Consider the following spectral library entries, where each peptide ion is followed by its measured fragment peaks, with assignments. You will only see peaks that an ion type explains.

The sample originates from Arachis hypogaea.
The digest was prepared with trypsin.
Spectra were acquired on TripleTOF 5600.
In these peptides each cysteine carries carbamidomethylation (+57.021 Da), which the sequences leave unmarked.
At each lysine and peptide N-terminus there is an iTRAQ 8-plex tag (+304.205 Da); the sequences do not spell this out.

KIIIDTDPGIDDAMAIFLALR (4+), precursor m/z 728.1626
342.218;16% y3-NH3
369.257;22% b1^2
383.188;28% DPGI internal
472.321;40% y4
619.394;100% y5
704.447;75% b7^2
732.479;31% y6
781.471;40% b9^2
803.510;64% y7
850.591;33% b2
934.550;43% y8
953.049;16% b12^2
963.676;49% b3
1005.601;18% y9
1076.761;20% b4
1191.786;50% b5
1235.661;20% y11
1292.839;18% b6
1407.841;96% b7
Match confidence: 99%

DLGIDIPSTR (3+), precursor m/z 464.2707
175.117;26% y1
363.199;23% y3
392.246;24% a1
420.238;100% b1
443.225;16% y4-NH3
460.248;99% y4
533.321;27% b2
562.353;16% a3
573.334;17% y5
590.341;51% b3
818.466;23% b5
Match confidence: 99%

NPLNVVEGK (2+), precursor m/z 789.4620
305.215;27% tag ion
419.260;100% b1
451.322;37% y1
508.346;18% y2
516.310;15% b2
637.383;27% y3
736.463;28% y4
743.443;57% b4
780.959;25% precursor-NH3^2
814.515;19% a5
842.496;15% b5
941.596;21% b6
1159.698;88% y8
Match confidence: 99%